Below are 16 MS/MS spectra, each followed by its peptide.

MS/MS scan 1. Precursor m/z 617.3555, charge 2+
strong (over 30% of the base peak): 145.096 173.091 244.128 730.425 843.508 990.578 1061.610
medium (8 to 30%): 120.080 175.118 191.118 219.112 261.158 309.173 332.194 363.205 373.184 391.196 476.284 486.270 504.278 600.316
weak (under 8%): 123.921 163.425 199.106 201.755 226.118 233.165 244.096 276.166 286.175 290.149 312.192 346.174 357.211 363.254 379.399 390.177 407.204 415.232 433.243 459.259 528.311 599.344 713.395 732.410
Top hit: TAAFLLPIMTR, probability 0.99
Monoisotopic mass: 1232.6951 Da
Precursor mass error: +1.1 ppm
Explained intensity: 89%
Backbone bonds with an ion: 8 of 10
Measured neutral mass: 1232.696 Da
Order taken from the database: T1-A2, P7-I8
Fragment matches: 120.080 [immonium F] | 145.096 [a2] | 173.091 [b2] | 175.118 [y1] | 191.118 [AF-28 internal] | 219.112 [AF internal] | 226.118 [b3-18] | 233.165 [FL-28 internal] | 244.128 [b3] | 261.158 [FL internal] | 276.166 [y2] | 290.149 [AAF internal] | 309.173 [y5^2] | 332.194 [AFL internal] | 373.184 [b4-18] | 390.177 [y3-17] | 391.196 [b4] | 407.204 [y3] | 476.284 [a5] | 486.270 [b5-18] | 504.278 [b5] | 600.316 [y5-17] | 713.395 [y6-17] | 730.425 [y6] | 843.508 [y7] | 990.578 [y8] | 1061.610 [y9]

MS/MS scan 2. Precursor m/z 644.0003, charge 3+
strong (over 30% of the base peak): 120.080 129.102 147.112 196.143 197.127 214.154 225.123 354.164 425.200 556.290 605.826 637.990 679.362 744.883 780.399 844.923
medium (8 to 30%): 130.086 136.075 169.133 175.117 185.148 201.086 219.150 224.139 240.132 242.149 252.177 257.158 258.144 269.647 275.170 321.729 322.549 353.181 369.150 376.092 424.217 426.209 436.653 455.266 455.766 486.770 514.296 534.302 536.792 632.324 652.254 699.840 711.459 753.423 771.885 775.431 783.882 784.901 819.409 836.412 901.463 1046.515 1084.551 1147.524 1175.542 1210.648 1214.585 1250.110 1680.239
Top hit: QLEAMFVSDRPAAPAAQK, probability 0.99
Monoisotopic mass: 1928.9778 Da
Precursor mass error: +0.6 ppm
Explained intensity: 74%
Backbone bonds with an ion: 12 of 17
Measured neutral mass: 1928.979 Da
Order taken from the database: S8-D9, P11-A13, P14-A16
Fragment matches: 120.080 [immonium F] | 129.102 [y1-18] | 130.086 [y1-17] | 147.112 [y1] | 201.086 [EA internal] | 214.154 [a2] | 224.139 [b2-18] | 225.123 [b2-17] | 240.132 [PAA internal] | 242.149 [b2] | 257.158 [y2-18] | 258.144 [y2-17] | 275.170 [y2] | 353.181 [b3-18] | 354.164 [b3-17] | 424.217 [b4-18] | 425.200 [b4-17] | 455.266 [y9^2] | 455.766 [y9^2+i] | 514.296 [y5] | 556.290 [y11^2] | 605.826 [y12^2] | 637.990 [precursor-18^3] | 679.362 [y13^2] | 699.840 [b13-18^2] | 744.883 [y14^2] | 753.423 [y8] | 771.885 [y15-17^2] | 780.399 [y15^2] | 783.882 [b15-18^2] | 819.409 [b7] | 836.412 [y16-17^2] | 844.923 [y16^2] | 901.463 [y17^2] | 1210.648 [y12]

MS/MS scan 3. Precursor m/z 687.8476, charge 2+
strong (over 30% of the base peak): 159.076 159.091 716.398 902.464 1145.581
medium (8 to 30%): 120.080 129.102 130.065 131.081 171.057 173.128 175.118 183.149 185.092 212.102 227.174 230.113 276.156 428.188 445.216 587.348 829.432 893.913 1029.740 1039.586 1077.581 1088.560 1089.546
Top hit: SAAGWWEGELIR, probability 0.90
Monoisotopic mass: 1373.6728 Da
Precursor mass error: +5.7 ppm
Explained intensity: 61%
Backbone bonds with an ion: 7 of 11
Measured neutral mass: 1373.681 Da
Order taken from the database: S1-A2, G8-I11
Fragment matches: 131.081 [a2] | 159.076 [b2] | 159.091 [immonium W] | 175.118 [y1] | 212.102 [b3-18] | 227.174 [LI internal] | 230.113 [b3] | 587.348 [y5] | 716.398 [y6] | 902.464 [y7] | 1088.560 [y8] | 1145.581 [y9]

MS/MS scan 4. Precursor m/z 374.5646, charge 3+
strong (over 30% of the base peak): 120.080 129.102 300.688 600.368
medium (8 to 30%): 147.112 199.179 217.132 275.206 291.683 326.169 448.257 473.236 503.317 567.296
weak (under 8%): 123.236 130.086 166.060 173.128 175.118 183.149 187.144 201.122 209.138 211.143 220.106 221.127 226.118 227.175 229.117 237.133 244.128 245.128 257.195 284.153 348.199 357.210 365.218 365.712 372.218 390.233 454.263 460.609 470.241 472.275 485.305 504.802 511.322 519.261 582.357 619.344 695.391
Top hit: LISIKPHSAR, probability 0.90
Monoisotopic mass: 1120.6717 Da
Precursor mass error: +0.3 ppm
Explained intensity: 14%
Backbone bonds with an ion: 6 of 9
Measured neutral mass: 1120.672 Da
Order taken from the database: S3-I4, H7-A9
Fragment matches: 175.118 [y1] | 199.179 [a2] | 227.175 [b2] | 284.153 [y5^2] | 348.199 [y6^2] | 448.257 [y8^2] | 470.241 [y4] | 504.802 [y9^2] | 567.296 [y5] | 695.391 [y6]

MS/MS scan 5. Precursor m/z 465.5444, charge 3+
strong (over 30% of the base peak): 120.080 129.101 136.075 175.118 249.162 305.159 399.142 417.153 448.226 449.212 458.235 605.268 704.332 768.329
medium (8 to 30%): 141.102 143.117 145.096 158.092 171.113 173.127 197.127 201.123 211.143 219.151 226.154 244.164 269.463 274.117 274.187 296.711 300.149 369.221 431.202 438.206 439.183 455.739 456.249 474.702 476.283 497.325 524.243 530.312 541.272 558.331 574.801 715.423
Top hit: QAGC[Carbamidomethyl]PLYM[Oxidation]GPER, probability 0.90
Monoisotopic mass: 1393.6119 Da
Precursor mass error: -0.3 ppm
Explained intensity: 35%
Backbone bonds with an ion: 5 of 11
Measured neutral mass: 1393.611 Da
Order taken from the database: Q1-C4, P5-L6, G9-E11
Fragment matches: 136.075 [immonium Y] | 158.092 [y1-17] | 175.118 [y1] | 399.142 [b4-18] | 417.153 [b4] | 458.235 [y4] | 541.272 [y5-64] | 605.268 [y5] | 704.332 [y6-64] | 768.329 [y6]

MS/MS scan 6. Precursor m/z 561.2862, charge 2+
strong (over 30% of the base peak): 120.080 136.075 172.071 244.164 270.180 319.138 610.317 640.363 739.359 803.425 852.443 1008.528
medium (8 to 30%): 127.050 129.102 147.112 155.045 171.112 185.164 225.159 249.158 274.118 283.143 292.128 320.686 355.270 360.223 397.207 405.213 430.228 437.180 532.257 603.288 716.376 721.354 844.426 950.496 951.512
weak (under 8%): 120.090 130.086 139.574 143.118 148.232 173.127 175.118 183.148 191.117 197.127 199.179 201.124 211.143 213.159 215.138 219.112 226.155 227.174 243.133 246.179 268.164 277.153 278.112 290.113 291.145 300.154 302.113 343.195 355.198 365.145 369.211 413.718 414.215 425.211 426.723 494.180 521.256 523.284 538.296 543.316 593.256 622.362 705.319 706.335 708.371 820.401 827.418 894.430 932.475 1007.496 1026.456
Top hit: GNFYPIGEPK, probability 0.99
Monoisotopic mass: 1120.5553 Da
Precursor mass error: +2.3 ppm
Explained intensity: 40%
Backbone bonds with an ion: 7 of 9
Measured neutral mass: 1120.558 Da
Order taken from the database: G1-N2, G7-E8
Fragment matches: 120.080 [immonium F] | 129.102 [y1-18] | 130.086 [y1-17] | 136.075 [immonium Y] | 147.112 [y1] | 155.045 [b2-17] | 172.071 [b2] | 226.155 [y2-18] | 244.164 [y2] | 268.164 [PIG internal] | 291.145 [a3] | 300.154 [IGE internal] | 302.113 [b3-17] | 319.138 [b3] | 320.686 [y6^2] | 355.198 [y3-18] | 397.207 [PIGE internal] | 430.228 [y4] | 543.316 [y5] | 640.363 [y6] | 803.425 [y7] | 932.475 [y8-18] | 950.496 [y8]

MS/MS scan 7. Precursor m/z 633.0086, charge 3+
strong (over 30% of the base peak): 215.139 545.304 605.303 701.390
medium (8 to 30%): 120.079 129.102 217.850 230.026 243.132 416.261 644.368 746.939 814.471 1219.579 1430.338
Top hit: IETLNIGNNNLGVEGIAR, probability 0.90
Monoisotopic mass: 1896.0065 Da
Precursor mass error: -1.3 ppm
Explained intensity: 64%
Backbone bonds with an ion: 6 of 17
Measured neutral mass: 1896.004 Da
Order taken from the database: I1-E2, T3-N10, G15-R18
Fragment matches: 215.139 [a2] | 243.132 [b2] | 416.261 [y4] | 545.304 [y5] | 644.368 [y6] | 701.390 [y7] | 814.471 [y8]

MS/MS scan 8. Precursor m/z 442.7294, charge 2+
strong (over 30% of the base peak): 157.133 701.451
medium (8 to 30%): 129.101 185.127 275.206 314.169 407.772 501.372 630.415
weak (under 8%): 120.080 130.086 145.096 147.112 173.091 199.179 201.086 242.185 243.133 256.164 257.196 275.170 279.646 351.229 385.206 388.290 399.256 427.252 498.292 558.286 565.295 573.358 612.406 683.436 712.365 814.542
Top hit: ATFYTGPK, probability 0.90
Monoisotopic mass: 883.4440 Da
Precursor mass error: +0.3 ppm
Explained intensity: 10%
Backbone bonds with an ion: 3 of 7
Measured neutral mass: 883.444 Da
Order taken from the database: A1-T2, Y4-P7
Fragment matches: 120.080 [immonium F] | 129.101 [y1-18] | 130.086 [y1-17] | 145.096 [a2] | 147.112 [y1] | 173.091 [b2] | 385.206 [y4-17] | 565.295 [y5] | 712.365 [y6]

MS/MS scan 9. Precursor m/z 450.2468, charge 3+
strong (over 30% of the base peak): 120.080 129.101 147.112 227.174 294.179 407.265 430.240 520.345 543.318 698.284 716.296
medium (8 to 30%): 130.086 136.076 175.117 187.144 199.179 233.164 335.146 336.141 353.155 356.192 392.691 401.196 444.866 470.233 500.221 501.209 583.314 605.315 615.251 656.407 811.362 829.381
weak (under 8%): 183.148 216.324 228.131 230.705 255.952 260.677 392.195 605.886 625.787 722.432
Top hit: SQHFDTILLFK, probability 0.99
Monoisotopic mass: 1347.7187 Da
Precursor mass error: -0.1 ppm
Explained intensity: 70%
Backbone bonds with an ion: 8 of 10
Measured neutral mass: 1347.719 Da
Order taken from the database: S1-H3
Fragment matches: 120.080 [immonium F] | 129.101 [y1-18] | 130.086 [y1-17] | 147.112 [y1] | 199.179 [IL-28 internal] | 227.174 [IL internal] | 260.677 [y4^2] | 294.179 [y2] | 335.146 [b3-18] | 353.155 [b3] | 407.265 [y3] | 500.221 [b4] | 501.209 [HFDT internal] | 520.345 [y4] | 615.251 [b5] | 698.284 [b6-18] | 716.296 [b6] | 811.362 [b7-18] | 829.381 [b7]

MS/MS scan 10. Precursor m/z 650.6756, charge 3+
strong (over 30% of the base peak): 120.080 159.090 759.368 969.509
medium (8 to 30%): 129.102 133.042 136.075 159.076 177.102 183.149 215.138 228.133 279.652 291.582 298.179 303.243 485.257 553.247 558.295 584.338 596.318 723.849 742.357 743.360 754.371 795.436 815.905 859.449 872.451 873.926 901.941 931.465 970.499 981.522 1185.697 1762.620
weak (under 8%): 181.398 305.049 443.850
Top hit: INKLDPNWPISNPQTGR, probability 0.90
Monoisotopic mass: 1949.0119 Da
Precursor mass error: -3.6 ppm
Explained intensity: 49%
Backbone bonds with an ion: 7 of 16
Measured neutral mass: 1949.005 Da
Order taken from the database: I1-N2, K3-D5, P6-N7, S11-N12, P13-R17
Fragment matches: 159.076 [TG internal] | 159.090 [immonium W] | 228.133 [b2] | 279.652 [y5^2] | 485.257 [y9^2] | 558.295 [y5] | 584.338 [b5] | 742.357 [y7-17] | 759.368 [y7] | 795.436 [b7] | 872.451 [y8] | 969.509 [y9] | 981.522 [b8]

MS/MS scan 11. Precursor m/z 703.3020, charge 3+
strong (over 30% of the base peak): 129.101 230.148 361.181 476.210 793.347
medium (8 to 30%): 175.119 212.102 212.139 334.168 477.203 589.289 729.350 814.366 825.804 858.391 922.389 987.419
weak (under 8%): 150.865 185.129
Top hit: TKPNPEM[Oxidation]ENEEGM[Oxidation]LDGER, probability 0.99
Monoisotopic mass: 2106.8834 Da
Precursor mass error: +0.4 ppm
Explained intensity: 73%
Backbone bonds with an ion: 9 of 17
Measured neutral mass: 2106.884 Da
Order taken from the database: T1-K2, P3-E6, E8-E10, G12-M13, G16-E17
Fragment matches: 175.119 [y1] | 212.102 [PN internal] | 212.139 [b2-18] | 230.148 [b2] | 334.168 [b6^2] | 361.181 [y3] | 476.210 [y4] | 589.289 [y5] | 729.350 [y7-64] | 793.347 [y7] | 814.366 [b7] | 825.804 [y14-17^2] | 858.391 [y8-64] | 922.389 [y8]

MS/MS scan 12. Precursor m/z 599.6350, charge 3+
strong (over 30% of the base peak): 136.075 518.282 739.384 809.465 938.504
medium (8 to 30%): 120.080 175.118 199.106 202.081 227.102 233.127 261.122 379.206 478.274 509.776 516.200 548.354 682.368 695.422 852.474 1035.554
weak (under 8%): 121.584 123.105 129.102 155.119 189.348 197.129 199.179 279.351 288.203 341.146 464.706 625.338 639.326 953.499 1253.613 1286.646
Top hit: SNANEINTTIGGFVFGR, probability 0.99
Monoisotopic mass: 1795.8853 Da
Precursor mass error: -1.2 ppm
Explained intensity: 34%
Backbone bonds with an ion: 9 of 16
Measured neutral mass: 1795.883 Da
Order taken from the database: S1-N2, A3-E5, I6-T9, F15-G16
Fragment matches: 120.080 [immonium F] | 175.118 [y1] | 202.081 [b2] | 379.206 [y3] | 478.274 [y4] | 516.200 [b5] | 625.338 [y5] | 682.368 [y6] | 739.384 [y7] | 852.474 [y8]

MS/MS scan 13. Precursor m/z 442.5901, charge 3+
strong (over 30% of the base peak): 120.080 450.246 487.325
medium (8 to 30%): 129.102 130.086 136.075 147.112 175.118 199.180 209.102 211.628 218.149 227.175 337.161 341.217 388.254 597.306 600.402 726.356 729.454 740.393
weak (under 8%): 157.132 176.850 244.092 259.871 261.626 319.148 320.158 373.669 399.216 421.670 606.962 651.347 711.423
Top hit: HAQIFEIVGLAK, probability 0.99
Monoisotopic mass: 1324.7503 Da
Precursor mass error: -1.4 ppm
Explained intensity: 71%
Backbone bonds with an ion: 9 of 11
Measured neutral mass: 1324.748 Da
Order taken from the database: H1-A2, G9-L10
Fragment matches: 120.080 [immonium F] | 129.102 [y1-18] | 130.086 [y1-17] | 147.112 [y1] | 209.102 [b2] | 218.149 [y2] | 319.148 [b3-18] | 337.161 [b3] | 341.217 [VGLA internal] | 388.254 [y4] | 450.246 [b4] | 487.325 [y5] | 597.306 [b5] | 600.402 [y6] | 726.356 [b6] | 729.454 [y7]

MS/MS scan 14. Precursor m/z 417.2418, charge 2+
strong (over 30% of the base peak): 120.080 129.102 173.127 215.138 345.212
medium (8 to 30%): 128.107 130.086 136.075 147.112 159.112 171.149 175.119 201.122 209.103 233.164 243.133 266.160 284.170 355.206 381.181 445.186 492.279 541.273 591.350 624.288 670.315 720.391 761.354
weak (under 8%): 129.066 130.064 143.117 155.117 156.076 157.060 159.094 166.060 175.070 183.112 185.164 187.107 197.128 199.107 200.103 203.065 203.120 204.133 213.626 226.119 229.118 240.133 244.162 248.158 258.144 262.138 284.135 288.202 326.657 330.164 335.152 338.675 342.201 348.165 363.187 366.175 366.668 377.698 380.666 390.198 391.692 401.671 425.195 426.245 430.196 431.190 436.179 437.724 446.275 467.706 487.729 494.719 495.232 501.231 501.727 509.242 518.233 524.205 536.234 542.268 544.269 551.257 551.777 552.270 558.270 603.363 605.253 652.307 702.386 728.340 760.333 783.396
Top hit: LEVFPTK, probability 0.99
Monoisotopic mass: 832.4695 Da
Precursor mass error: -0.5 ppm
Explained intensity: 38%
Backbone bonds with an ion: 6 of 6
Measured neutral mass: 832.469 Da
Order taken from the database: none
Fragment matches: 120.080 [immonium F] | 129.102 [y1-18] | 130.086 [y1-17] | 147.112 [y1] | 215.138 [a2] | 243.133 [b2] | 248.158 [y2] | 342.201 [b3] | 345.212 [y3] | 492.279 [y4] | 591.350 [y5] | 702.386 [y6-18] | 720.391 [y6]

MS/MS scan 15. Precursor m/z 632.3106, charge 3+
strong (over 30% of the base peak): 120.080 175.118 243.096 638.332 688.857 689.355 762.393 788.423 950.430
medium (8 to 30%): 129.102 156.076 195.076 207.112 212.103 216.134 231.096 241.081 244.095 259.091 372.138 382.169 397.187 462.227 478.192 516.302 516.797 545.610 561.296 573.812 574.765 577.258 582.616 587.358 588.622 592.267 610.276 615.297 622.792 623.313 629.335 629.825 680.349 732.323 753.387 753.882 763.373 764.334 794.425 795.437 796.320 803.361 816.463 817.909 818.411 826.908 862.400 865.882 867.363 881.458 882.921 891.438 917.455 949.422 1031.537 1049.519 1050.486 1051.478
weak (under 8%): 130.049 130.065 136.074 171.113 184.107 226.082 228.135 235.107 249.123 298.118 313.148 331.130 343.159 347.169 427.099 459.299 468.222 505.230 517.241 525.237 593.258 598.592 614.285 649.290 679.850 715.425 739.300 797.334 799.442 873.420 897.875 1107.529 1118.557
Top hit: [Acetyl]-AEEFTEDSKTQQGVKR, probability 0.99
Monoisotopic mass: 1893.9068 Da
Precursor mass error: +1.7 ppm
Explained intensity: 44%
Backbone bonds with an ion: 12 of 15
Measured neutral mass: 1893.910 Da
Order taken from the database: S8-K9, G13-K15
Fragment matches: 120.080 [immonium F] | 175.118 [y1] | 243.096 [b2] | 372.138 [b3] | 459.299 [y4] | 516.302 [y9^2] | 573.812 [y10^2] | 587.358 [y5] | 629.335 [y11-18^2] | 629.825 [y11-17^2] | 638.332 [y11^2] | 679.850 [y12-18^2] | 680.349 [y12-17^2] | 688.857 [y12^2] | 689.355 [y12^2+i] | 715.425 [y6] | 753.387 [y13-18^2] | 753.882 [y13-17^2] | 762.393 [y13^2] | 799.442 [y7-17] | 816.463 [y7] | 817.909 [y14-18^2] | 818.411 [y14-17^2] | 826.908 [y14^2] | 882.921 [y15-17^2] | 891.438 [y15^2]

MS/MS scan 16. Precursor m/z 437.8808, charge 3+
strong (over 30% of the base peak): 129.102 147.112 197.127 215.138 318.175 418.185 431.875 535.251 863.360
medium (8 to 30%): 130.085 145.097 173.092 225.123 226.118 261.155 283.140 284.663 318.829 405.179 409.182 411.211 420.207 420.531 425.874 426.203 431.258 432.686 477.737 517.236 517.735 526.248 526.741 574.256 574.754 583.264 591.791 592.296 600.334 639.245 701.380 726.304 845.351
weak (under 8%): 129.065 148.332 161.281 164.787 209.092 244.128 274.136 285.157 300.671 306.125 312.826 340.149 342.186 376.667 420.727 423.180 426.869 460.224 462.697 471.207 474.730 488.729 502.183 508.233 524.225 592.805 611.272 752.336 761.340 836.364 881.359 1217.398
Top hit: ELDDRDHIGNK, probability 0.99
Monoisotopic mass: 1310.6215 Da
Precursor mass error: -0.7 ppm
Explained intensity: 58%
Backbone bonds with an ion: 8 of 10
Measured neutral mass: 1310.621 Da
Order taken from the database: D4-D6
Fragment matches: 129.102 [y1-18] | 130.085 [y1-17] | 147.112 [y1] | 215.138 [a2] | 225.123 [b2-18] | 244.128 [y2-17] | 261.155 [y2] | 284.663 [y5^2] | 318.175 [y3] | 318.829 [y8^3] | 340.149 [b3-18] | 431.258 [y4] | 431.875 [precursor-18^3] | 477.737 [y8^2] | 488.729 [b8-18^2] | 502.183 [DDRD internal] | 517.236 [b9-18^2] | 517.735 [b9-17^2] | 526.248 [b9^2] | 526.741 [y9-17^2] | 535.251 [y9^2] | 574.256 [b10-18^2] | 574.754 [b10-17^2] | 583.264 [b10^2] | 591.791 [y10^2] | 592.296 [y10^2+i] | 611.272 [b5-18] | 726.304 [b6-18] | 863.360 [b7-18] | 881.359 [b7]

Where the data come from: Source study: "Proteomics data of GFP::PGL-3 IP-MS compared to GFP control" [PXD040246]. This sample is of Caenorhabditis elegans origin. Experimental condition: material: embryos; treatment: heat stress (26 °C); extract: GFP-Trap immunoprecipitation. Digestion protease: trypsin. MS instrument: Orbitrap Exploris 480 | fragmentation: HCD.